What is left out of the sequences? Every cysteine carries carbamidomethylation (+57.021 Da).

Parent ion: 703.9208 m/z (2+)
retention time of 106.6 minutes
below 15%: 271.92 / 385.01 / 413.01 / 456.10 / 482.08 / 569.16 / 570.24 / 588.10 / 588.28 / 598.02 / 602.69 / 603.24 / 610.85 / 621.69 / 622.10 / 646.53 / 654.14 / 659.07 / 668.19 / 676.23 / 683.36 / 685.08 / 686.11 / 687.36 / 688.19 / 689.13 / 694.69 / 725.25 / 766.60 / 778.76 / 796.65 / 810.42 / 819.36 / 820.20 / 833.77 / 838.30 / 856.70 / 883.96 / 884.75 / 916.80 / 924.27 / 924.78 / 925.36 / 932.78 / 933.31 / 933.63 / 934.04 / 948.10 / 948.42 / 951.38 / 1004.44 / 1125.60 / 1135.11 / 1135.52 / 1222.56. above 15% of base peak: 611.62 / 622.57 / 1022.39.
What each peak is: 271.92 y2+ +PR | 385.01 y3+ +L | 456.10 y4+ +A | 569.16 y5+ +L | 925.36 y8+ +DQL | 1222.56 y11+ +PSL | 611.62 y11++ | 838.30 b8+ | 951.38 b9+ +L | 1022.39 b10+ +A | 1135.52 b11+ +L | 602.69 y11-H2O++ | 933.31 b9-H2O+ | 570.24 y5+ 13C
Candidates, best first:
#1 ALPSLDQLLALPR (weak)
#2 ALPSIDQLLALPR (weak)
The I/L forms fit the peaks equally well.
Neutral mass: 1405.827 Da

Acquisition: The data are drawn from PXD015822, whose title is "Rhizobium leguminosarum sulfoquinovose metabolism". Sampled organism(s): Rhizobium cf. leguminosarum. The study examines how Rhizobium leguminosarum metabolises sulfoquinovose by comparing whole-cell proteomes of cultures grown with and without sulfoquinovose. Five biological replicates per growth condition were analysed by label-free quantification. Sample details: material: whole cell lysate; treatment: sulfoquinovose. Proteins were cut into peptides with trypsin. Mass spectrometer LTQ Orbitrap Elite, fragmentation CID. Low-resolution MS/MS; allow 0.5 m/z on fragment masses.